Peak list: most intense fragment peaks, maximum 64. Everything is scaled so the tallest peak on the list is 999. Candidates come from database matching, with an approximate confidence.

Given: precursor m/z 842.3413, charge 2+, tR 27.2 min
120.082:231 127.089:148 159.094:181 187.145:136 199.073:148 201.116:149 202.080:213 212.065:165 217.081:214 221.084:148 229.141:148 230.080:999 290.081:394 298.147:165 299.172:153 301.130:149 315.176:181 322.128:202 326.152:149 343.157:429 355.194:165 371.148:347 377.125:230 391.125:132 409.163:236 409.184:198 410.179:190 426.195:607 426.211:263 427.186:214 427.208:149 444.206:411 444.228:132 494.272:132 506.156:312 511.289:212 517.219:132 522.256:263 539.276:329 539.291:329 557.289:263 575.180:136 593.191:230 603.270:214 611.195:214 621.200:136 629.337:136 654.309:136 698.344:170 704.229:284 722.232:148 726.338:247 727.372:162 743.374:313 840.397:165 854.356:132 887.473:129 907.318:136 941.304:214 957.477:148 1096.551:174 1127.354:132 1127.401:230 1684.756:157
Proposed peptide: DNLTLWNSEC(+57.02)ETDS
Certainty: 0.99
Modifications: carbamidomethylation on C10 | Formula: C68H102N18O30S | Backbone bonds with an ion: 7 of 13 | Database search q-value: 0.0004 | Precursor neutral mass: 1682.668 Da
Fragment annotation: 159.09 [W immonium], 202.08 [a2], 212.07 [b2-H2O], 217.08 [int. SE], 230.08 [b2], 290.08 [int. EC(+57.02)], 301.13 [int. WN], 322.13 [y3], 343.16 [b3], 391.13 [int. C(+57.02)ET], 426.20 [b4-H2O], 427.19 [b4-NH3], 444.21 [b4], 506.16 [int. SEC(+57.02)E], 539.28 [b5-H2O], 557.29 [b5], 593.19 [y5-H2O], 611.20 [y5], 722.23 [y6-H2O], 726.34 [b6-NH3], 743.37 [b6], 840.40 [b7-NH3], 941.30 [y8], 1127.40 [y9]

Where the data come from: The biological source of the sample is Taenia hydatigena. Enzymatic digestion was performed using trypsin. Instrument for these spectra: TripleTOF 5600.